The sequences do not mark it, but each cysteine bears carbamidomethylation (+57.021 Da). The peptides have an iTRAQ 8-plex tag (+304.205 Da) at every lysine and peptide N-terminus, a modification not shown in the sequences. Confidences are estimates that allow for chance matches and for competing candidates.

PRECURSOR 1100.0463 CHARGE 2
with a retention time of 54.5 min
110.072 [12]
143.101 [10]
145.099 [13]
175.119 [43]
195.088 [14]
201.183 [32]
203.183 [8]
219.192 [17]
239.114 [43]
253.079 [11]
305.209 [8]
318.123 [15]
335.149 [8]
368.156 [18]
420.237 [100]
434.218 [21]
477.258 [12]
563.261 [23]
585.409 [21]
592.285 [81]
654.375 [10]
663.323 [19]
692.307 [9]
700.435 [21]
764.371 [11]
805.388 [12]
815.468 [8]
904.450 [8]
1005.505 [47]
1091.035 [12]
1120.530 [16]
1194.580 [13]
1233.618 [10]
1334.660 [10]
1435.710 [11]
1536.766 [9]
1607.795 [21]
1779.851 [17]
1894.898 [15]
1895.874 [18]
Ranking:
1. DGDATTTIDTVLEEVCR: 0.99
Elemental formula: C83[13C]7H151N24[15N]O36S | Mass error: +4.6 ppm | Matched intensity: 65% | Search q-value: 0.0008 | Stretches of unproven order: none
Fragment matches: 420.237 [b1+], 592.285 [b3+], 1005.505 [y8+], 175.119 [y1+], 563.261 [y4+], 434.218 [y3+], 1607.795 [y14+], 663.323 [b4+], 1779.851 [y16+], 1120.530 [y9+], 318.123 [y2-NH3+], 1194.580 [b9+], 805.388 [y6+], 1091.035 [prec-H2O++], 477.258 [b2+], 764.371 [b5+], 1435.710 [y12+], 1334.660 [y11+], 1233.618 [y10+], 1536.766 [y13+], 692.307 [y5+], 335.149 [y2+], 904.450 [y7+]

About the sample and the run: The origin of the sample is Penaeus vannamei. Shrimp (Penaeus vannamei) were injected with dsRNA against interferon regulatory factor (PvIRF) or control EGFP dsRNA, then infected with white spot syndrome virus 12 h later. Hepatopancreas was collected 12 h after infection, pooled into three subgroups per group, and profiled by iTRAQ quantitative proteomics. Sample details: material: hepatopancreas; treatment: white spot syndrome virus infection; time: 12 h post infection. Peptides were generated by digestion with trypsin. Analysis was carried out on Q Exactive HF.